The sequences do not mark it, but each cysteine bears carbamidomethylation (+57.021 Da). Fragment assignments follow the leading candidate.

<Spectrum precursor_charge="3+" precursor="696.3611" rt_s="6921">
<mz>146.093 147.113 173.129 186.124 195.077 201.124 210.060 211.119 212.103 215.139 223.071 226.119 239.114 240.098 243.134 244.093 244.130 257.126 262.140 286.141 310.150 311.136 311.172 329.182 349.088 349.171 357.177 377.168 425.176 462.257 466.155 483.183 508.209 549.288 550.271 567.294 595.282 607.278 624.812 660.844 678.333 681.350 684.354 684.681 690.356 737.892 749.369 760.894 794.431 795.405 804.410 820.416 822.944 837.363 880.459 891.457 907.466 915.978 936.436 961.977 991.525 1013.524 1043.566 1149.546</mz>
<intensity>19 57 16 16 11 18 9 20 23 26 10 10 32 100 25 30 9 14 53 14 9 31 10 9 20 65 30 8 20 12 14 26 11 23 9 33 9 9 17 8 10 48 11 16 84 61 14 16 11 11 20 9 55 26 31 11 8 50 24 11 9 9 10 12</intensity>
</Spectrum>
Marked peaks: y1 +K 147.113 | y2 +D 262.140 | y3 +S 349.171 | y4 +L 462.257 | y5 +S 549.288 | y6 +E 678.333 | y7 +A 749.369 | y10^2 +RVE 567.294 | y11^2 +D 624.812 | y12^2 +I 681.350 | y13^2 +I 737.892 | y14^2 +L 794.431 | y15^2 +G 822.944 | y16^2 +D 880.459 | y17^2 +A 915.978 | b2 +QQ 257.126 | y2-H2O 244.130 | y17-NH3^2 907.466 | b2-H2O 239.114 | b2-NH3 240.098 | b3-H2O 310.150 | b3-NH3 311.136 | b4-H2O 425.176 | b5-NH3 483.183 | b6-H2O 595.282 | b12-H2O^2 660.844 | b14-H2O^2 760.894 | b15-H2O^2 804.410 | b18-H2O^2 961.977 | parent-H2O^3 690.356 | int(SL-CO) 173.129 | int(SL) 201.124 | int(ADG) 244.093 | int(DGL) 286.141
Putative peptide: QQADGLIIDRVEAESLSDK
Reliability: 0.99
Theoretical neutral mass: 2086.0542 Da
Bond coverage: 15 of 18
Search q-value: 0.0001
Protein: PDZ domain-containing protein (CELE_ZK1321.4, G5EDL9)
Species: Caenorhabditis elegans
Order taken from the database: R10-E12
Probably co-isolated: IENVVTEVMDDK/2 at m/z 696.34, with b2 243.134 | b3 357.177 | y3 377.168 | y4 508.209 | y5 607.278 | y7 837.363 | y8 936.436 | y10 1149.546

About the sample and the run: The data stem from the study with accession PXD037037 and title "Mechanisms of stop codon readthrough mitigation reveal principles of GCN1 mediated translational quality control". Species in the dataset: Caenorhabditis elegans and Homo sapiens. Digestion of the proteins employed trypsin. Precursors were fragmented using HCD; instrument: Q Exactive HF.